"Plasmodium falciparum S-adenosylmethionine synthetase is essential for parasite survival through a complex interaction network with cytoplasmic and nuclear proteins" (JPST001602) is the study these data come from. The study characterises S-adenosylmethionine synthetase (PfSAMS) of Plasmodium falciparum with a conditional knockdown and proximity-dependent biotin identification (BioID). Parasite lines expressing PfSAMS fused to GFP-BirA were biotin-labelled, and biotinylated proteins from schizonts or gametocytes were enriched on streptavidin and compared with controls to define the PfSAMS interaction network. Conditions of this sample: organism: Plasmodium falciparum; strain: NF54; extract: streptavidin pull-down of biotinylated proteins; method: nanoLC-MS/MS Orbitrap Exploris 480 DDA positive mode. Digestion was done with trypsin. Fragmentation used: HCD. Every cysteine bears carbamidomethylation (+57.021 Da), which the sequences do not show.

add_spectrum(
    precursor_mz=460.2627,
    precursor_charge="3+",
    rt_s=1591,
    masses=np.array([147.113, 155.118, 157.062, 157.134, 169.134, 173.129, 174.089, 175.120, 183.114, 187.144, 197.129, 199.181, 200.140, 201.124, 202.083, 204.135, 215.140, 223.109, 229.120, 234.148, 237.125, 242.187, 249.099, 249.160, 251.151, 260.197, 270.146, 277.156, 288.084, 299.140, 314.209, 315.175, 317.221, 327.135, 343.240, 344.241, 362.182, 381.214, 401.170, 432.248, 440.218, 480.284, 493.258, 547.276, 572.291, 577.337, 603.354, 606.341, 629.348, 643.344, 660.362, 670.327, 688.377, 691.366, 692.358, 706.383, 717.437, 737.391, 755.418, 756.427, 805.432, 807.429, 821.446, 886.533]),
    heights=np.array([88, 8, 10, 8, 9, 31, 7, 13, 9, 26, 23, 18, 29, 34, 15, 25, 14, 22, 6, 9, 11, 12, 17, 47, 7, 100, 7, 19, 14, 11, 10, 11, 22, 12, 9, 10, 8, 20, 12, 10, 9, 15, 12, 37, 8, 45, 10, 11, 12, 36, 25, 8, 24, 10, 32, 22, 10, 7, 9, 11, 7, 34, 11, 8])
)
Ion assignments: y2 = 260.20, y1 = 147.11, y5 = 547.28, a2 = 200.14, y6 = 660.36, internal N[+0.9840]GD = 288.08, y2-H2O = 242.19, internal IN[+0.9840]GD = 401.17, b4 = 493.26, y7-NH3 = 756.43, b5 = 606.34, y4 = 432.25, y8 = 886.53
First choice: NIQHIIIN[+0.9840]GDIK (prob. 99%)
Modified residues: deamidation on N8
Chemical formula: C61H103N17O19
Theoretical neutral mass: 1377.7616 Da
Precursor mass error: +3.4 ppm
Share of listed intensity explained: 31%
Observed mass: 1377.766 Da
Order not shown by the fragments: N1-H4, G9-D10